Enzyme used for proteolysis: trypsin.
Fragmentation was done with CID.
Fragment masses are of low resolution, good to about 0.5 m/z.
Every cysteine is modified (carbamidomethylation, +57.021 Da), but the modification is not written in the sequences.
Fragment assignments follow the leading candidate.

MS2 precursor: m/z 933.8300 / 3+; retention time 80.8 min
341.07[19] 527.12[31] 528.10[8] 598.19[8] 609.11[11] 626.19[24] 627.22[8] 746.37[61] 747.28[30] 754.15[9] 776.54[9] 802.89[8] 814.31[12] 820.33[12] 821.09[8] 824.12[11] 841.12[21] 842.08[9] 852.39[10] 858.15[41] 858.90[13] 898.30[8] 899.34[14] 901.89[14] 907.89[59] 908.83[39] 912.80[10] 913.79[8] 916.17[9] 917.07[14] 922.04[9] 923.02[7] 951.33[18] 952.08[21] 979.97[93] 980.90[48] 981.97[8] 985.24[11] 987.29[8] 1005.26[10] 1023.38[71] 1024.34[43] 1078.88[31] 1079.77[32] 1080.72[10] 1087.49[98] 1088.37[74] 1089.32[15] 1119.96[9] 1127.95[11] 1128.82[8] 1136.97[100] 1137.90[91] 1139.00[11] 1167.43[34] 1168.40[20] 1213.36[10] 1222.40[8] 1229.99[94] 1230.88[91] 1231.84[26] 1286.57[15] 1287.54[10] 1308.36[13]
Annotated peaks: [(746.37, "y12^2"), (802.89, "y13^2 +I"), (907.89, "y15^2 +PL"), (951.33, "y16^2 +S"), (979.97, "y17^2 +G"), (1023.38, "y18^2 +S"), (1087.49, "y19^2 +Q"), (1136.97, "y20^2 +V"), (1229.99, "y21^2 +W"), (1286.57, "y22^2 +L"), (858.15, "y22^3"), (341.07, "b3 +NLL"), (527.12, "b4 +W"), (626.19, "b5 +V"), (754.15, "b6 +Q"), (841.12, "b7 +S"), (898.30, "b8 +G"), (985.24, "b9 +S"), (609.11, "b5-NH3"), (528.10, "b4 isotope"), (627.22, "b5 isotope"), (842.08, "b7 isotope")]
Top candidate: NLLWVQSGSPLIPLSEFREPEIM[+15.9949]K (fairly high, 90%)
Theoretical neutral mass: 2798.4677 Da; Mass error: +0.2 ppm; Cleavages seen: 10 of 23; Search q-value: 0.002; Precursor neutral mass: 2798.468 Da